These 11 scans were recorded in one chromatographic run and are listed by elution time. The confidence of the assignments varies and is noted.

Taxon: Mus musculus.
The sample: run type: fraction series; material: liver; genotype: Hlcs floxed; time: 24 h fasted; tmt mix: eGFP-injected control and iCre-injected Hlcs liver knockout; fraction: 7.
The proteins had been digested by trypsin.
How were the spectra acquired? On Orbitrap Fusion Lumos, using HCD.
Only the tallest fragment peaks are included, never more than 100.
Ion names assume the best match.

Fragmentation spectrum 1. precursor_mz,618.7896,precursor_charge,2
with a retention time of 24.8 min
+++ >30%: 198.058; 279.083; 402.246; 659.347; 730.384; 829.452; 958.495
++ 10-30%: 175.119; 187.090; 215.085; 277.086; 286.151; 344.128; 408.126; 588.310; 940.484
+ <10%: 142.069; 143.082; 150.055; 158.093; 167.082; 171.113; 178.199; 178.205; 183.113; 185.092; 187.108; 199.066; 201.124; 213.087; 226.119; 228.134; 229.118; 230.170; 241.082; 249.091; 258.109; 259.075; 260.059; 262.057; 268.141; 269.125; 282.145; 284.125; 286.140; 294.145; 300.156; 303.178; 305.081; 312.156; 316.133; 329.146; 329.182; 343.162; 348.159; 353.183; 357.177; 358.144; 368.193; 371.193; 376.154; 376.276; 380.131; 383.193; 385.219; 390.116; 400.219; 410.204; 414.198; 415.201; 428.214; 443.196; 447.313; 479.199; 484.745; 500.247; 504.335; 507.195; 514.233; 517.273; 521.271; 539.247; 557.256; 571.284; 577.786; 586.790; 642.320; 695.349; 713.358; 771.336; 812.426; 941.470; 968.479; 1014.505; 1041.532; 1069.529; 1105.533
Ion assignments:
mz,ion
143.082,AA internal
158.093,y1-NH3+
171.113,VA internal
175.119,y1+
201.124,EV-CO internal
215.085,b2-CH4SO+
228.134,VQ internal
229.118,EV internal
249.091,M(+15.99)E-CO internal
258.109,AAD internal
259.075,M(+15.99)E-H2O internal
277.086,M(+15.99)E internal
279.083,b2+
282.145,EVA-H2O internal
286.140,ADV internal
286.151,y2-NH3+
300.156,EVA internal
303.178,y2+
329.146,AAAD internal
343.162,DVQ internal
344.128,b3-CH4SO+
357.177,AADV internal
358.144,M(+15.99)EV-H2O internal
371.193,EVAA internal
376.154,M(+15.99)EV internal
380.131,a3+
385.219,y3-NH3+
390.116,b3-H2O+
402.246,y3+
408.126,b3+
414.198,ADVQ internal
443.196,b4-CH4SO+
479.199,a4+
500.247,y4-NH3+
507.195,b4+
514.233,b5-CH4SO+
517.273,y4+
571.284,y5-NH3+
586.790,precursor-CH4SO++
588.310,y5+
642.320,y6-NH3+
659.347,y6+
713.358,y7-NH3+
730.384,y7+
771.336,b8-CH4SO+
812.426,y8-NH3+
829.452,y8+
940.484,y9-H2O+
941.470,y9-NH3+
958.495,y9+
1041.532,y10-CH4SO+
1105.533,y10+
Proposed peptide: MM(+15.99)EVAAADVQR, 0.95

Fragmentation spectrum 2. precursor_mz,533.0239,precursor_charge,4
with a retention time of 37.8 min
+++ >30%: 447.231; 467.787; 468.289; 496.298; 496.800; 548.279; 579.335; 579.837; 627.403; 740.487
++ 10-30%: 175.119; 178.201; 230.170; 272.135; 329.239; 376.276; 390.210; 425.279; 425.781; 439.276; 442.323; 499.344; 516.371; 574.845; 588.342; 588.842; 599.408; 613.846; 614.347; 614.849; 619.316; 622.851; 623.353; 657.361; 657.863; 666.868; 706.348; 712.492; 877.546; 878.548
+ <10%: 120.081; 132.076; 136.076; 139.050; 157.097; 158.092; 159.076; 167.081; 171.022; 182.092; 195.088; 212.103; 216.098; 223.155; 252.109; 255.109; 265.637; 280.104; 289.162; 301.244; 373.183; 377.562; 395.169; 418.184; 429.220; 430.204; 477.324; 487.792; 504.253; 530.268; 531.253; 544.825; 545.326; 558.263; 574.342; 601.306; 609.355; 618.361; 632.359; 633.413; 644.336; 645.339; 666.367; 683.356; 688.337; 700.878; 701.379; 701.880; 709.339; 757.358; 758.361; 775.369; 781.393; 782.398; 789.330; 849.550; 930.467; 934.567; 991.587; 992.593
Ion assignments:
mz,ion
158.092,y1-NH3+
159.076,SA internal
175.119,y1+
195.088,HG internal
212.103,GGP internal
216.098,TN internal
230.170,intact tag
252.109,HGG internal
265.637,y5-H2O++
272.135,y2-NH3+
289.162,y2+
301.244,a1+
329.239,b1+
373.183,y3-NH3+
390.210,y3+
429.220,y4-H2O+
430.204,y4-NH3+
439.276,b6++
442.323,b2+
447.231,y4+
467.787,b7++
468.289,b7++ isotope
496.298,b8++
496.800,b8++ isotope
499.344,b3+
530.268,y5-H2O+
531.253,y5-NH3+
544.825,b9++
545.326,b9++ isotope
548.279,y5+
579.335,b10-H2O++
579.837,b10-H2O++ isotope
588.342,b10++
588.842,b10++ isotope
599.408,a4+
601.306,y6-H2O+
619.316,y6+
622.851,b11-H2O++
623.353,b11-H2O++ isotope
627.403,b4+
688.337,y7-H2O+
706.348,y7+
712.492,a5+
740.487,b5+
782.398,b14-NH3++
849.550,a6+
877.546,b6+
878.548,b6+ isotope
934.567,b7+
991.587,b8+
992.593,b8+ isotope
Proposed peptide: (+229.16)-VLGQLHGGPSSC(+57.02)SATGTNR picked at isotope +1, 0.99

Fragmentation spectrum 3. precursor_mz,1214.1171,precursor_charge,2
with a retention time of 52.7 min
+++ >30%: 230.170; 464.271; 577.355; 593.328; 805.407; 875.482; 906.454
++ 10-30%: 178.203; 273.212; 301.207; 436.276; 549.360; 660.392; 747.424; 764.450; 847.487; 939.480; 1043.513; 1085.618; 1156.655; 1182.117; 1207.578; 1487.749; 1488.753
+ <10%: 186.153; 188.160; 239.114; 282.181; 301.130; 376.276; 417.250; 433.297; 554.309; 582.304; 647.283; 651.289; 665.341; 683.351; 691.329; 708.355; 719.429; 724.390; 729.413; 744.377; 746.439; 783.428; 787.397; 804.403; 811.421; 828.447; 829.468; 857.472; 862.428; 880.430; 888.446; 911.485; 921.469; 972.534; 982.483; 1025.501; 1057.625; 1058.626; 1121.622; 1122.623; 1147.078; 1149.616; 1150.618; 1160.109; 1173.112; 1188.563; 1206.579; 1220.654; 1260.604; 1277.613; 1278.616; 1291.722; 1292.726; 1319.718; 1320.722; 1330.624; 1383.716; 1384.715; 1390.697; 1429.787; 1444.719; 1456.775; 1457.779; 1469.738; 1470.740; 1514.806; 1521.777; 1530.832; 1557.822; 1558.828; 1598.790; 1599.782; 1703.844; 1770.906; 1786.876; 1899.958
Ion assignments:
mz,ion
230.170,intact tag
239.114,HT internal
273.212,a1+
282.181,PLA internal
301.130,YH internal
301.207,b1+
376.276,y1+
433.297,y2+
436.276,a2+
464.271,b2+
549.360,a3+
577.355,b3+
582.304,PLAYH internal
593.328,y3+
660.392,b4-CH4SO+
683.351,PLAYHT internal
691.329,y4-NH3+
708.355,y4+
724.390,b4+
744.377,y11++
747.424,b5-CH4SO+
783.428,a5+
787.397,y5-H2O+
805.407,y5+
811.421,b5+
875.482,b6-CH4SO+
888.446,y6-H2O+
906.454,y6+
911.485,a6+
921.469,b6-H2O+
939.480,b6+
972.534,b7-CH4SO+
1025.501,y7-H2O+
1043.513,y7+
1085.618,b8-CH4SO+
1121.622,a8+
1122.623,a8+ isotope
1149.616,b8+
1150.618,b8+ isotope
1156.655,b9-CH4SO+
1188.563,y8-H2O+
1206.579,y8+
1207.578,y8+ isotope
1220.654,b9+
1277.613,y9+
1278.616,y9+ isotope
1319.718,b10-CH4SO+
1320.722,b10-CH4SO+ isotope
1383.716,b10+
1384.715,b10+ isotope
1390.697,y10+
1456.775,b11-CH4SO+
1457.779,b11-CH4SO+ isotope
1469.738,y11-H2O+
1470.740,y11-H2O+ isotope
1487.749,y11+
1488.753,y11+ isotope
1557.822,b12-CH4SO+
1558.828,b12-CH4SO+ isotope
1598.790,y12-NH3+
1599.782,y12-NH3+ isotope
Proposed peptide: (+229.16)-AYLM(+15.99)SQPLAYHTPDC(+57.02)GK(+229.16) picked at isotope +1, 0.99

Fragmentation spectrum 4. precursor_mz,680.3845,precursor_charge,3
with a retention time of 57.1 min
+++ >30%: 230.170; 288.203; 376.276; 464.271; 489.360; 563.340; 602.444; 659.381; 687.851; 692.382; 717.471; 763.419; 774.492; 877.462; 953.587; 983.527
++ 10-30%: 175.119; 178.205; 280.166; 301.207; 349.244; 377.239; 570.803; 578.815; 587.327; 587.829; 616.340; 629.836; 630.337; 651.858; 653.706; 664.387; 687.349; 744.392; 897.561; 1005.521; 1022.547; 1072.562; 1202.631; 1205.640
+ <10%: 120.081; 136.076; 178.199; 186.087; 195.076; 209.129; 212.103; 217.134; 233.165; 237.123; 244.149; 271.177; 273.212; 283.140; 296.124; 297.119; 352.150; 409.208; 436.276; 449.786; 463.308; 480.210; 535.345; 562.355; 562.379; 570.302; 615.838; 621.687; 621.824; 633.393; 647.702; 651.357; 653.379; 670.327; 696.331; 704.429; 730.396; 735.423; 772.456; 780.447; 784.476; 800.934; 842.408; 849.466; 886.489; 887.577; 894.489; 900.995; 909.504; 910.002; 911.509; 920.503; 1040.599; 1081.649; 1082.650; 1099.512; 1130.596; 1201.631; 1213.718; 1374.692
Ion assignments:
mz,ion
136.076,imm(Y)
230.170,intact tag
273.212,a1+
301.207,b1+
376.276,y1+
436.276,a2+
464.271,b2+
489.360,y2+
535.345,a3+
563.340,b3+
602.444,y3+
664.387,a4+
692.382,b4+
717.471,y4+
735.423,a5+
763.419,b5+
774.492,y5+
849.466,a6+
877.462,b6+
887.577,y6+
1005.521,b7+
Proposed peptide: (+229.16)-AYVEANQM(+15.99)LGDLIK(+229.16), 0.90

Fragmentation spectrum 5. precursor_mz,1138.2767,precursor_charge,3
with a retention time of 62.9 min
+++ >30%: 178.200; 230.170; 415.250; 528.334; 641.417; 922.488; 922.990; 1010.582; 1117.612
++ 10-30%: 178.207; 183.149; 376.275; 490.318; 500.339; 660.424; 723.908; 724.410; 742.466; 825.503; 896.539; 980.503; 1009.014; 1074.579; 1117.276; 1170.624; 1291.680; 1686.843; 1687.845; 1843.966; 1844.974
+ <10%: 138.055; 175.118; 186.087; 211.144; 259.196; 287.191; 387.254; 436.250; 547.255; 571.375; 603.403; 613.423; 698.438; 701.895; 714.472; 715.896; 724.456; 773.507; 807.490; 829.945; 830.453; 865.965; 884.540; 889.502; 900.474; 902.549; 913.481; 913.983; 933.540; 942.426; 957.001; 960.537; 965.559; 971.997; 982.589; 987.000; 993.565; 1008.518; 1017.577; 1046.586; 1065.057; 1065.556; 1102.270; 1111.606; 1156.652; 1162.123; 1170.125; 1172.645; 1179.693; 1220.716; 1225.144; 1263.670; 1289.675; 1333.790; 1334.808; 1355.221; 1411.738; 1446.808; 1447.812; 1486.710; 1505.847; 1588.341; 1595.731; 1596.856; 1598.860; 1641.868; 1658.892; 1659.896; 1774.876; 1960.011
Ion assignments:
mz,ion
186.087,GGA internal
230.170,intact tag
259.196,a1+
287.191,b1+
376.275,y1+
387.254,y5++
415.250,b2+
490.318,y2+
500.339,a3+
528.334,b3+
603.403,y3+
613.423,a4+
641.417,b4+
660.424,y4+
714.472,a5+
723.908,y11++
724.410,y11++ isotope
724.456,b5-H2O+
742.466,b5+
773.507,y5+
825.503,b6-CH4SO+
829.945,y13++
830.453,y13++ isotope
884.540,y6-H2O+
889.502,b6+
896.539,b7-CH4SO+
902.549,y6+
913.481,y16-H2O++
913.983,y16-NH3++
922.488,y16++
922.990,y16++ isotope
960.537,b7+
1008.518,y18++
1009.014,y18++ isotope
1010.582,b8-CH4SO+
1017.577,y7+
1046.586,a8+
1065.057,y19++
1065.556,y19++ isotope
1074.579,b8+
1156.652,y8-NH3+
1170.125,y21++
1220.716,b10-CH4SO+
1446.808,y11+
1447.812,y11+ isotope
1505.847,b13-CH4SO+
1641.868,y13-NH3+
1658.892,y13+
1659.896,y13+ isotope
1843.966,y16+
1844.974,y16+ isotope
Proposed peptide: (+229.16)-GQILTM(+15.99)ANPIIGN(+0.98)GGAPDTTARDELGLNK(+229.16), 0.90

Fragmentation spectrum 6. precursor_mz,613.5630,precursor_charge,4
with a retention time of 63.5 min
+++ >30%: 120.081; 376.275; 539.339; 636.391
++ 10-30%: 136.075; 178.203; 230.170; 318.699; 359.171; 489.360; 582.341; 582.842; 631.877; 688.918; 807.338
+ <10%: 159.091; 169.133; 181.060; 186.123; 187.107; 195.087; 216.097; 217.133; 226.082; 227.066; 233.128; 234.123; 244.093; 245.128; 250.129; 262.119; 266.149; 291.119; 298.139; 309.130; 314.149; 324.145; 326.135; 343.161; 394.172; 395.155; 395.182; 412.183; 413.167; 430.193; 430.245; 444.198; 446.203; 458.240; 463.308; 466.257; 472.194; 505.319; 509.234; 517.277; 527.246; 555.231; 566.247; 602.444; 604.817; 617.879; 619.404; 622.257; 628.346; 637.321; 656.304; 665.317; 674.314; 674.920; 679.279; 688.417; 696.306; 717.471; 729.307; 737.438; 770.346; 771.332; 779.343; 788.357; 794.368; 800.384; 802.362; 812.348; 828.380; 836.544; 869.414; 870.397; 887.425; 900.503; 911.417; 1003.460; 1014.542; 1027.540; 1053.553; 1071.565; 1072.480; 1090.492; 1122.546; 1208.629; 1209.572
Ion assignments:
mz,ion
120.081,imm(F)
136.075,imm(Y)
159.091,imm(W)
187.107,VS internal
195.087,HG internal
216.097,a2+
217.133,PF-CO internal
226.082,b2-H2O+
227.066,b2-NH3+
230.170,intact tag
234.123,FN-CO internal
244.093,b2+
245.128,PF internal
262.119,FN internal
309.130,HGN internal
318.699,y3++
324.145,WH internal
326.135,b3-NH3+
343.161,b3+
359.171,PFN internal
376.275,y1+
395.182,AWH internal
412.183,b4-H2O+
413.167,b4-NH3+
430.193,b4+
446.203,SPFN internal
458.240,PFNV internal
472.194,HGNY internal
509.234,b5-H2O+
527.246,b5+
539.339,y2+
604.817,y8++
628.346,PFNVVA internal
636.391,y3+
656.304,b6-H2O+
674.314,b6+
737.438,y4+
770.346,b7-H2O+
771.332,b7-NH3+
788.357,b7+
869.414,b8-H2O+
870.397,b8-NH3+
887.425,b8+
900.503,y5+
1014.542,y6+
1053.553,y7-H2O+
1071.565,y7+
1208.629,y8+
Proposed peptide: QDVSPFNVVAWHGNYTPYK(+229.16), 0.99

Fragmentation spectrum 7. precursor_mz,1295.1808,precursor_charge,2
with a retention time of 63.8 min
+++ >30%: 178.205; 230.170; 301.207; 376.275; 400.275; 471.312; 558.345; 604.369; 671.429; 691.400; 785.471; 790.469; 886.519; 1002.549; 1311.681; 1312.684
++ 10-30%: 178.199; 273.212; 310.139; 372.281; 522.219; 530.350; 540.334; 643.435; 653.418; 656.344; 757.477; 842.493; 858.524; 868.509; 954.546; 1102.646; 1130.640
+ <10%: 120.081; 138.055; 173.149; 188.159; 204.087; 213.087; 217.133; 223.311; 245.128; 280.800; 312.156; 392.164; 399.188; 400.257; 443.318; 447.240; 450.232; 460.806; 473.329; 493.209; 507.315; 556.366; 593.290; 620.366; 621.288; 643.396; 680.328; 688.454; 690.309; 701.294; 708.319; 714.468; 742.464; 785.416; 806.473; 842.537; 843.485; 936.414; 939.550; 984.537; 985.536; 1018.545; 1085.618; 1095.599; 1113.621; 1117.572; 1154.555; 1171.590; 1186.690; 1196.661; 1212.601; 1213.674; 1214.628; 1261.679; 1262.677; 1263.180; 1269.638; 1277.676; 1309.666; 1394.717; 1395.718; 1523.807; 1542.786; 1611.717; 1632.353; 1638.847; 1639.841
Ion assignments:
mz,ion
120.081,imm(F)
213.087,PD internal
217.133,PF-CO internal
230.170,intact tag
245.128,PF internal
273.212,a1+
301.207,b1+
310.139,PPD internal
312.156,PDV internal
372.281,a2+
376.275,y1+
392.164,PFM(+15.99) internal
399.188,PDVS internal
400.275,b2+
443.318,a3+
471.312,b3+
493.209,TPFM(+15.99) internal
507.315,y2+
522.219,PPDPD internal
530.350,a4+
540.334,b4-H2O+
558.345,b4+
604.369,y3+
621.288,PPDPDV internal
643.435,a5+
653.418,b5-H2O+
656.344,y10++
671.429,b5+
691.400,y4+
701.294,PFM(+15.99)PPD internal
757.477,a6+
785.471,b6+
790.469,y5+
858.524,a7+
868.509,b7-H2O+
886.519,b7+
984.537,y7-H2O+
985.536,y7-H2O+ isotope
1002.549,y7+
1102.646,a9+
1113.621,b9-NH3+
1117.572,y8+
1130.640,b9+
1213.674,b10-CH4SO+
1214.628,y9+
1262.677,precursor-CH4SO++
1263.180,precursor-CH4SO++ isotope
1277.676,b10+
1311.681,y10+
1312.684,y10+ isotope
1394.717,y11-CH4SO+
1395.718,y11-CH4SO+ isotope
1638.847,y13-CH4SO+
1639.841,y13-CH4SO+ isotope
Proposed peptide: (+229.16)-AVASLNTPFM(+15.99)PPDPDVSPMK(+229.16) picked at isotope +1, 0.99

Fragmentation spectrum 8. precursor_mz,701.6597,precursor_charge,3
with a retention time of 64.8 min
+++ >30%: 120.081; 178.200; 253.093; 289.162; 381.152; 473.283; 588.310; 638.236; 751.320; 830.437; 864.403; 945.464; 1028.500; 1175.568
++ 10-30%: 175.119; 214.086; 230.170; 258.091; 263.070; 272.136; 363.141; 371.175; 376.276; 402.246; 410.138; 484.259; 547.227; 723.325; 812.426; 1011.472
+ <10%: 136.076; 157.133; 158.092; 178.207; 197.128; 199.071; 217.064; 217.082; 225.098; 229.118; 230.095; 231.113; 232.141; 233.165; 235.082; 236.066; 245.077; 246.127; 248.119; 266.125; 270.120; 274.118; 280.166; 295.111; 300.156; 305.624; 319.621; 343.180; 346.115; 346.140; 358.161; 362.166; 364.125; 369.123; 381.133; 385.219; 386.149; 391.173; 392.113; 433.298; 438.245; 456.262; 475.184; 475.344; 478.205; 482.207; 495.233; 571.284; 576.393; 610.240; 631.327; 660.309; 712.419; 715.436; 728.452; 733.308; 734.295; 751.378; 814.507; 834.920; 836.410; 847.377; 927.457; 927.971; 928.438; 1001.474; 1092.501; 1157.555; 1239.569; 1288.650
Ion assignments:
mz,ion
120.081,imm(F)
158.092,y1-NH3+
175.119,y1+
217.082,DE-CO internal
225.098,a2+
229.118,ID internal
230.095,PC(+57.02)-CO internal
232.141,y2+
235.082,b2-H2O+
245.077,DE internal
253.093,b2+
258.091,PC(+57.02) internal
263.070,M(+15.99)D internal
266.125,HQ internal
272.136,y3-NH3+
289.162,y3+
295.111,FM(+15.99) internal
300.156,IDA internal
319.621,b5++
358.161,DEI internal
363.141,b3-H2O+
364.125,b3-NH3+
371.175,PC(+57.02)I internal
381.152,b3+
385.219,y4-NH3+
386.149,QPC(+57.02) internal
392.113,M(+15.99)DE internal
402.246,y4+
410.138,FM(+15.99)D internal
456.262,y5-NH3+
473.283,y5+
478.205,b4+
484.259,PC(+57.02)II internal
571.284,y6-NH3+
588.310,y6+
610.240,a5+
631.327,PC(+57.02)IIF internal
638.236,b5+
723.325,a6+
733.308,b6-H2O+
734.295,b6-NH3+
751.320,b6+
812.426,y8-H2O+
830.437,y8+
836.410,a7+
847.377,b7-NH3+
864.403,b7+
927.457,y9-H2O+
928.438,y9-NH3+
945.464,y9+
1011.472,b8+
1028.500,y10-CH4SO+
1092.501,y10+
1175.568,y11-CH4SO+
1239.569,y11+
1288.650,y12-CH4SO+
Proposed peptide: DHQPC(+57.02)IIFM(+15.99)DEIDAIGGR, 0.99

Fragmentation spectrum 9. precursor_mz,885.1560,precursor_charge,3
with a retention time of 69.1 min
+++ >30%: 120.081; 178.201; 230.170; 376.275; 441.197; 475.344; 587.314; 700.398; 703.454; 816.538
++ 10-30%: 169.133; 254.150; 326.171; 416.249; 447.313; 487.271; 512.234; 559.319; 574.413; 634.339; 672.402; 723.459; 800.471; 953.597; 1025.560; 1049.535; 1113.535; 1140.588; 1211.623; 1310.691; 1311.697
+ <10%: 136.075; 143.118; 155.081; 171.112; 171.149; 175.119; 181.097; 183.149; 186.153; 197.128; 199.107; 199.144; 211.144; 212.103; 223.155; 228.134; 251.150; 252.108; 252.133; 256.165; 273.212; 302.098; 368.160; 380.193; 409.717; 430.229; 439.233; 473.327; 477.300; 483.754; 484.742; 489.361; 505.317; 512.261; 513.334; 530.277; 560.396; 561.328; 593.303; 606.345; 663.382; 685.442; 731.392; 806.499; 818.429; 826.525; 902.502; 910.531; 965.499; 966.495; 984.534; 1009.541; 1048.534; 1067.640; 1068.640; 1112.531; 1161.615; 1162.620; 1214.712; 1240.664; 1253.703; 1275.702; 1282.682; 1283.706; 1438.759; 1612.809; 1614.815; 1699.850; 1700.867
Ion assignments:
mz,ion
120.081,imm(F)
143.118,AV-CO internal
171.112,AV internal
171.149,VV-CO internal
183.149,IP-CO internal
199.144,VV internal
211.144,IP internal
223.155,HL-CO internal
228.134,NI internal
230.170,intact tag
251.150,HL internal
252.108,NH internal
302.098,DDA internal
326.171,PLD internal
376.275,y1+
380.193,HLE internal
416.249,b1+
441.197,PLDD internal
475.344,y2+
477.300,y6++
512.234,PLDDA internal
512.261,FNHL internal
559.319,a3+
574.413,y3+
587.314,b3+
672.402,a4+
685.442,y4-H2O+
700.398,b4+
703.454,y4+
816.538,y5+
910.531,b6+
953.597,y6+
966.495,b15-H2O++
1025.560,b7+
1067.640,y7+
1068.640,y7+ isotope
1140.588,b8+
1211.623,b9+
1214.712,y8+
1310.691,b10+
1311.697,b10+ isotope
1438.759,b11+
1699.850,b13+
1700.867,b13+ isotope
Proposed peptide: (+229.16)-WGNIPLDDAVQFNHLEVVK(+229.16) picked at isotope +1, 0.99

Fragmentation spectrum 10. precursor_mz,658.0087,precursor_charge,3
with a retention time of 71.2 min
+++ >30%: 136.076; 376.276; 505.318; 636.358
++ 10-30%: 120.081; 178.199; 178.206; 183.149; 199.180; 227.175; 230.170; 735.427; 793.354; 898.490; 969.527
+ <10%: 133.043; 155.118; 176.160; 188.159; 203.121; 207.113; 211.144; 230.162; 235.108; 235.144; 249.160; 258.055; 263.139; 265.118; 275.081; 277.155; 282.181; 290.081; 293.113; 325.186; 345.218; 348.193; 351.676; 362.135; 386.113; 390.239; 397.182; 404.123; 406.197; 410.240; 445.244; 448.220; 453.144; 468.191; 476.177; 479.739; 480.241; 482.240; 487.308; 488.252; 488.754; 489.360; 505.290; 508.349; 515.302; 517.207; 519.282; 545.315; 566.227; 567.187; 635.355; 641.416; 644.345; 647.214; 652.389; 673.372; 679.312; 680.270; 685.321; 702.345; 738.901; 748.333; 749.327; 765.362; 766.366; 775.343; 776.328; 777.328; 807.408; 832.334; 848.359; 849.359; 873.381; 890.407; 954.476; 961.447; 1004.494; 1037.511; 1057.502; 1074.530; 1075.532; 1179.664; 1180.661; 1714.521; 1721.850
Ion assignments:
mz,ion
133.043,imm(C(cam))
136.076,imm(Y)
183.149,PI-CO internal
199.180,a2+
207.113,AY-CO internal
211.144,PI internal
227.175,b2+
230.170,intact tag
235.108,AY internal
235.144,YV-CO internal
249.160,LY-CO internal
263.139,YV internal
265.118,YE-CO internal
275.081,C(+57.02)N internal
277.155,LY internal
282.181,PIA internal
290.081,EC(+57.02) internal
293.113,YE internal
325.186,NPI internal
348.193,IAY internal
376.276,y1+
386.113,EC(+57.02)N-H2O internal
390.239,b3+
404.123,EC(+57.02)N internal
406.197,LYE internal
445.244,PIAY internal
453.144,YEC(+57.02) internal
487.308,y2-H2O+
505.318,y2+
519.282,b4+
566.227,LYEC(+57.02) internal
567.187,YEC(+57.02)N internal
636.358,y3+
679.312,b5+
735.427,y4+
765.362,a6+
775.343,b6-H2O+
776.328,b6-NH3+
793.354,b6+
873.381,b7-NH3+
890.407,b7+
898.490,y5+
969.527,y6+
1057.502,b9-NH3+
1074.530,b9+
1179.664,y8+
1180.661,y8+ isotope
Proposed peptide: LLYEC(+57.02)NPIAYVMEK(+229.16), 0.99

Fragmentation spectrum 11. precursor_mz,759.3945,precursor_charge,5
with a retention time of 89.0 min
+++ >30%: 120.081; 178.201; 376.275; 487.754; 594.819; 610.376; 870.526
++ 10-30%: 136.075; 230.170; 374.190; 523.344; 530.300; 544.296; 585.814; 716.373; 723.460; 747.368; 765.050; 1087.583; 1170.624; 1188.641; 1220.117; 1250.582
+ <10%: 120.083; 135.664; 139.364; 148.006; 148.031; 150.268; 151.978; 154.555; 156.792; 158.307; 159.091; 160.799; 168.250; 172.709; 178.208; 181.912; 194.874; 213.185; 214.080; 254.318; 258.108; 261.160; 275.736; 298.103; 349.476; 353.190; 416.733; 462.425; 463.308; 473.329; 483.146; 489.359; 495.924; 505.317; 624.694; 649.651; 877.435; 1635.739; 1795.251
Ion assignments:
mz,ion
120.081,imm(F)
230.170,intact tag
258.108,Q(+0.98)Q internal
261.160,FL internal
374.190,b5++
376.275,y1+
487.754,b8++
523.344,y2+
544.296,b9++
585.814,b10-H2O++
594.819,b10++
610.376,y3+
723.460,y4+
747.368,b5+
870.526,y5+
1087.583,b9+
1170.624,b10-H2O+
1188.641,b10+
Proposed peptide: (+229.16)-GHHADIGGITPGSM(+15.99)PPHSTTLQ(+0.98)QEGAVFLSFK(+229.16), 0.60; or (+229.16)-GHHADIGGITPGSM(+15.99)PPHSTTLQQ(+0.98)EGAVFLSFK(+229.16), 0.25